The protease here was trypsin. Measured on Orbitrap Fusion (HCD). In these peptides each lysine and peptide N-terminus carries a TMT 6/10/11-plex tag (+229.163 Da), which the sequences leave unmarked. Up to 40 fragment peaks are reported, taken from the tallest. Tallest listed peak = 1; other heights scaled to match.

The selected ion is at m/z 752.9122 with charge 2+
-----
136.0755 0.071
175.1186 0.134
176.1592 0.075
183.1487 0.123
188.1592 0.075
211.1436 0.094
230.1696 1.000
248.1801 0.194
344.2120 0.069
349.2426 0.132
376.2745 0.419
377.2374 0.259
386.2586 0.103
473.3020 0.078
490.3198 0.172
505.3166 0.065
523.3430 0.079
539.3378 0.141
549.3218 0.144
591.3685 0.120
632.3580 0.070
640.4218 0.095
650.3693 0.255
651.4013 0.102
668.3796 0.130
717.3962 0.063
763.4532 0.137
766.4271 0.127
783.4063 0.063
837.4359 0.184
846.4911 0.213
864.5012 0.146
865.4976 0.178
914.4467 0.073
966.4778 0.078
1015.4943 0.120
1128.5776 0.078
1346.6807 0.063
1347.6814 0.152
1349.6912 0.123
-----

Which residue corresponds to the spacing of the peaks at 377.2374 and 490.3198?
Peak-to-peak difference 113.0824; matches leucine or isoleucine (L/I), residue mass 113.0841.

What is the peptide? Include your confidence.
FLTMDEYK
Probability correct: 0.99

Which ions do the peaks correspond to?
Y immonium (136.08); tag ion (230.17); a1 (349.24); y1 (376.27); b1 (377.24); b2 (490.32); y2 (539.34); b3 (591.37); y3-H2O (650.37); y3 (668.38); y4 (783.41); b5 (837.44); y5 (914.45); b6 (966.48); y6 (1015.49); y7 (1128.58)